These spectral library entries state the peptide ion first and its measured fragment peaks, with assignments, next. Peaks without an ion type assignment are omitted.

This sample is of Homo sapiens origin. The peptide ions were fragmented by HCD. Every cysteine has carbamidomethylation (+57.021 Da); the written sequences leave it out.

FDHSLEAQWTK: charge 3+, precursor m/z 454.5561
120.082 = 100 F immonium
434.244 = 70 y3
633.341 = 55 y5
545.278 = 54 y4-NH3
248.163 = 47 y2
253.095 = 39 DH internal
487.195 = 36 b4
582.269 = 35 b5-H2O
729.326 = 35 b6
159.093 = 34 W immonium
147.114 = 33 y1
400.164 = 30 b3
110.073 = 26 H immonium
600.284 = 26 b5
469.184 = 25 b4-H2O
129.103 = 23 y1-H2O
562.303 = 23 y4
225.100 = 22 HS internal
200.105 = 20 AQ internal
762.384 = 19 y6
130.087 = 19 y1-NH3
544.292 = 17 y4-H2O
340.128 = 15 DHS internal
744.373 = 15 y6-H2O
800.368 = 12 b7
322.117 = 11 DHS-H2O internal
230.152 = 11 y2-H2O
382.154 = 9 b3-H2O
711.316 = 9 b6-H2O
572.291 = 9 a5
288.135 = 8 WT internal
459.203 = 8 a4
Confidence: 99%

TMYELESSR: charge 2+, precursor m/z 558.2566
883.418 = 100 y7
205.101 = 62 a2
591.312 = 46 y5
720.355 = 39 y6
233.096 = 36 b2
478.227 = 19 y4
349.184 = 12 y3
293.115 = 11 YE internal
136.076 = 11 Y immonium
175.119 = 4 y1
265.119 = 4 YE-CO internal
396.158 = 4 b3
262.152 = 3 y2
460.213 = 3 y4-H2O
Confidence: 99%

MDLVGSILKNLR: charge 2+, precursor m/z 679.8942
900.565 = 100 y8
360.159 = 37 b3
247.075 = 36 b2
999.632 = 28 y9
643.427 = 22 y5
843.543 = 18 y7
530.343 = 15 y4
556.863 = 14 y10(2+)
450.786 = 13 y8(2+)
500.319 = 10 y9(2+)
175.119 = 9 y1
756.514 = 9 y6
614.376 = 9 y11(2+)
201.123 = 6 SI internal
402.248 = 5 y3
883.545 = 4 y8-NH3
219.080 = 4 a2
882.552 = 4 y8-H2O
328.186 = 2 DLV internal
Confidence: 99%

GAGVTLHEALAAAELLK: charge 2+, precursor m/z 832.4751
147.113 = 100 y1
129.102 = 91 y1-H2O
260.197 = 72 y2
110.071 = 57 H immonium
130.086 = 56 y1-NH3
1020.549 = 48 b11
836.428 = 39 b9
949.511 = 37 b10
1091.586 = 30 b12
765.390 = 29 b8
186.087 = 28 b3
1165.657 = 25 y11
636.347 = 25 b7
102.055 = 24 E immonium
373.281 = 24 y3
1162.623 = 24 b13
201.087 = 24 EA internal
267.109 = 22 HE internal
1291.664 = 21 b14
608.352 = 21 a7
1028.602 = 21 y10
386.203 = 18 b5
899.559 = 18 y9
451.231 = 16 LHEA internal
481.277 = 16 b6-H2O
502.324 = 16 y4
101.071 = 16 a2
715.435 = 16 y7
Confidence: 99%